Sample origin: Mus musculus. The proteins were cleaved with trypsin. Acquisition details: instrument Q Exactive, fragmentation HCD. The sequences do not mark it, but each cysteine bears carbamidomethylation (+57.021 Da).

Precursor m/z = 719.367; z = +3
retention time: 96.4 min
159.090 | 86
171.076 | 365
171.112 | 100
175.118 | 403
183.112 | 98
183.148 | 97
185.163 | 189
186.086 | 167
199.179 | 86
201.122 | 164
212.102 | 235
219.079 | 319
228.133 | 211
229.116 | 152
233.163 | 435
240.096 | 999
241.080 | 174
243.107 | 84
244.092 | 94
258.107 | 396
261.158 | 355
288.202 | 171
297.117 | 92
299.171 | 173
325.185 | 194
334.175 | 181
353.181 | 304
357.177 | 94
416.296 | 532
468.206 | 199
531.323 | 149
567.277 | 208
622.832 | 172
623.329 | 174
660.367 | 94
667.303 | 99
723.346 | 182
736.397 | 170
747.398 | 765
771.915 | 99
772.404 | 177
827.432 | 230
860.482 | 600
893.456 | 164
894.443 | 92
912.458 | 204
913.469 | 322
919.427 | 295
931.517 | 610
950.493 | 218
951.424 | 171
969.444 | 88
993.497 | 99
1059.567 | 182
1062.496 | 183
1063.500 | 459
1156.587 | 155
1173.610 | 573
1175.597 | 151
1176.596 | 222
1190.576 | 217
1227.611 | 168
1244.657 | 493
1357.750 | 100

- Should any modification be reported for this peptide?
  No modifications to list.

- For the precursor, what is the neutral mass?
  From (m/z − 1.00728) × 3 we get 2155.079 Da.

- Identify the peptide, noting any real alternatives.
  * EQLDQANLANQALSEDIRK | 99%

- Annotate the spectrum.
  183.112 [int. LS-H2O], 186.086 [int. AN], 201.122 [int. LS], 228.133 [int. NL], 229.116 [int. LD], 240.096 [b2-H2O], 241.080 [b2-NH3], 243.107 [int. NQ], 244.092 [int. DQ], 258.107 [b2], 299.171 [int. ANL], 353.181 [b3-H2O], 357.177 [int. QLD], 416.296 [y3], 468.206 [b4-H2O], 531.323 [y4], 622.832 [y11 2+], 623.329 [y11 2+ M+1], 660.367 [y5], 667.303 [b6-H2O], 736.397 [y13 2+], 747.398 [y6], 771.915 [y14 2+], 827.432 [y15-NH3 2+], 860.482 [y7], 893.456 [y16 2+], 931.517 [y8], 1059.567 [y9], 1156.587 [y10-NH3], 1173.610 [y10], 1244.657 [y11], 1357.750 [y12]

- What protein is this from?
  Rootletin (Crocc, Q8CJ40), residues 243 to 261.

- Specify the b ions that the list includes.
  b2.

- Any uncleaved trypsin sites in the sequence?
  1 altogether: after R18.

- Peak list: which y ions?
  y3, y4, y5, y6, y7, y8, y9, y10, y11, y12, y13, y14 and y16.